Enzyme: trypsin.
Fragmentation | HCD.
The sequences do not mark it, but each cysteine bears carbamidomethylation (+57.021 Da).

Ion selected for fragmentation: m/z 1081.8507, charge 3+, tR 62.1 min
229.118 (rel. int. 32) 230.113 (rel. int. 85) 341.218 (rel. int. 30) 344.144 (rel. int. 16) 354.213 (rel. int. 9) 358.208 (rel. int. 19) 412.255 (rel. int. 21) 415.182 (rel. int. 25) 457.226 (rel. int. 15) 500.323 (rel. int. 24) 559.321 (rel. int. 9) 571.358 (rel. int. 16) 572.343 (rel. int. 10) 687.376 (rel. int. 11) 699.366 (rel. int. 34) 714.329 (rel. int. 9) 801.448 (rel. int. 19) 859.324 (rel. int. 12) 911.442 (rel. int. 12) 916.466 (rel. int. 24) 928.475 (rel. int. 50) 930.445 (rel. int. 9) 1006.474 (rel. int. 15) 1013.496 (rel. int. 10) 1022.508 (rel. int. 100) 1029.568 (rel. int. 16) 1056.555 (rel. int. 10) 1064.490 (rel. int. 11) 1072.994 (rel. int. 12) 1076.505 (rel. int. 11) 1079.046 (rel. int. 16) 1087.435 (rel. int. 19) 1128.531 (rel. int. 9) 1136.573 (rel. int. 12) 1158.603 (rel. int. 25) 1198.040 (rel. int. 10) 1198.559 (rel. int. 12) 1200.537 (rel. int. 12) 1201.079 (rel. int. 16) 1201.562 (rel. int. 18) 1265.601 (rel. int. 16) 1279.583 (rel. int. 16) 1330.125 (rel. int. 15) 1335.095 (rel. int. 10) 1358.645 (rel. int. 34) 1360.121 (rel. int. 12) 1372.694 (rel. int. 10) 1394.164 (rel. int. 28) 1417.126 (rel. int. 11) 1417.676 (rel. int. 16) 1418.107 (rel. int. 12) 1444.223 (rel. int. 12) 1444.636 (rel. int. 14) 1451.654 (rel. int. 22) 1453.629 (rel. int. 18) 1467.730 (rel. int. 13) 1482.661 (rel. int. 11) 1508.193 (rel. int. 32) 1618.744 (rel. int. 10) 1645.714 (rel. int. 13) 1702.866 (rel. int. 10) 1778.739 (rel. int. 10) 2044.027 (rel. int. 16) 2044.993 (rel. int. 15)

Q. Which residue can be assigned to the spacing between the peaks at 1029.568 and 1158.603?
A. The separation is 129.035, consistent with glutamate (E) at residue mass 129.043.

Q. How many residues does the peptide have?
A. Its length is 29 residues.

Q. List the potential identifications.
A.
1) IDLDAGEEEDIPEDSKDTIEIDTEAPQKK | 99%

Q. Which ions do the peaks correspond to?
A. y4 (500.323) | y5 (571.358) | y7 (801.448) | y8 (916.466) | y9 (1029.568) | y10 (1158.603) | y15 (1702.866) | y18 (2044.027) | y18++ (1022.508) | y19++ (1079.046) | y20++ (1136.573) | y21++ (1201.079) | y22++ (1265.601) | y23++ (1330.125) | y24++ (1358.645) | y25++ (1394.164) | y26++ (1451.654) | y27++ (1508.193) | b2 (229.118) | b4 (457.226) | b7 (714.329) | b10 (1087.435) | b11 (1200.537) | y18-H2O++ (1013.496) | b12-H2O (1279.583) | int. DLD (344.144) | int. PQK (354.213) | int. DLDA (415.182)